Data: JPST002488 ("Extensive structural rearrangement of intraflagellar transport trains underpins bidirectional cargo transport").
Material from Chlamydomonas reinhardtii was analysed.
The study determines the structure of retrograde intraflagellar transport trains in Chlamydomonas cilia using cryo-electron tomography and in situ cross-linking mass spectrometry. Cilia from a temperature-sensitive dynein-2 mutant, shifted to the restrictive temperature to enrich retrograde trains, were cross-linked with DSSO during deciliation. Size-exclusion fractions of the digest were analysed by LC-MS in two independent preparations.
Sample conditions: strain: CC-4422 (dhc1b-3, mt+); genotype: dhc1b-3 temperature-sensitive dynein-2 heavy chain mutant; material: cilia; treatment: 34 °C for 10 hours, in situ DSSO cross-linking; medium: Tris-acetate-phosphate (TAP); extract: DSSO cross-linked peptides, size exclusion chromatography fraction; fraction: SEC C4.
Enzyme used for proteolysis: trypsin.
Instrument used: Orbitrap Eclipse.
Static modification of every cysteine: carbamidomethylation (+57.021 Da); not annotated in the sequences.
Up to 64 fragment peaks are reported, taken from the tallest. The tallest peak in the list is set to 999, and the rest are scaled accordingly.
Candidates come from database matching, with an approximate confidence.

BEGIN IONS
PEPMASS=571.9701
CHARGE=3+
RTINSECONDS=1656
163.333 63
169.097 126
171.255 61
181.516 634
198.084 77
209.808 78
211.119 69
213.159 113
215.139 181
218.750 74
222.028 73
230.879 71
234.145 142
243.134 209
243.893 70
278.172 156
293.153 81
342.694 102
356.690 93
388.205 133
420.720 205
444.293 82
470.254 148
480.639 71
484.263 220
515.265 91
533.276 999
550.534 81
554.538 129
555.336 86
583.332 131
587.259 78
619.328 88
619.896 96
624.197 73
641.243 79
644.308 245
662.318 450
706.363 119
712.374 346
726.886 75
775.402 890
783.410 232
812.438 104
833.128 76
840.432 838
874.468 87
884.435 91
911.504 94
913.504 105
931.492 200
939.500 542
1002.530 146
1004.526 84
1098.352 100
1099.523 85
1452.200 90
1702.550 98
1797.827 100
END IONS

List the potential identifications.
VRNNVEAGVLEPAMSK
Estimated probability: 0.99
Runners-up: n/a

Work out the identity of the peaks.
PA internal: 169.097
VL internal: 213.159
LE-CO internal: 215.139
y2: 234.145
LE internal: 243.134
b6²⁺: 356.690
y7²⁺: 388.205
b8²⁺: 420.720
b9²⁺: 470.254
b4: 484.263
y5-H2O: 515.265
y5: 533.276
a5: 555.336
b5: 583.332
y6-H2O: 644.308
y6: 662.318
b6: 712.374
y7: 775.402
b7: 783.410
a8: 812.438
b8: 840.432
y8: 874.468
a9: 911.504
y9: 931.492
b9: 939.500
y10: 1002.530